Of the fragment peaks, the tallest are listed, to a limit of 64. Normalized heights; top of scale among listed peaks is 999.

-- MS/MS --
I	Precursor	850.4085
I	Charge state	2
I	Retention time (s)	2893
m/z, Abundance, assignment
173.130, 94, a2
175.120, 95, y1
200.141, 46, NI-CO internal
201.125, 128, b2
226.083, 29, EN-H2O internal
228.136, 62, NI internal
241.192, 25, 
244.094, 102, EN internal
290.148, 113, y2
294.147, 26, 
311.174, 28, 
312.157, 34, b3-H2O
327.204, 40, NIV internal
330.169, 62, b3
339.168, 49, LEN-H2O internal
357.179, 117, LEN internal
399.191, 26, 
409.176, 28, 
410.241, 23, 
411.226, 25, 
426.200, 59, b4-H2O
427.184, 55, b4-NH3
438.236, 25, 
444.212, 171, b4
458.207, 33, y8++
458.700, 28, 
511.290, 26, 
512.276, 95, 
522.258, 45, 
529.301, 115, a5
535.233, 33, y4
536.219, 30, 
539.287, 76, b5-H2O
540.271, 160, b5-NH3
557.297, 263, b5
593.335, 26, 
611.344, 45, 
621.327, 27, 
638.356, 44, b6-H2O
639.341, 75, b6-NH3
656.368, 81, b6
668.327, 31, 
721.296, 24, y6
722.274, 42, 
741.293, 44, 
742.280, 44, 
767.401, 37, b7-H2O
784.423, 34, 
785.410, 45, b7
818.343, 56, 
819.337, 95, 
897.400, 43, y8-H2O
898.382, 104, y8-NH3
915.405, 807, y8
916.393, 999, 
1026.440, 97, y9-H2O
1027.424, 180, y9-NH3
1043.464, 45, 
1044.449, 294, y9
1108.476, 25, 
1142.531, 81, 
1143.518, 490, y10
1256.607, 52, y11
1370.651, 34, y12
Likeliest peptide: SLENIVQ[+0.9840]PPGEMNDR, 0.80; else SLENIVQPPGEMN[+0.9840]DR, 0.15
From protein: C3a anaphylatoxin chemotactic receptor (C3AR1, Q16581); Protein's organism: Homo sapiens; Observed mass: 1698.802 Da

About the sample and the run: Sample source (organism): Homo sapiens. Digestion enzyme: trypsin. Peptides were fragmented with HCD.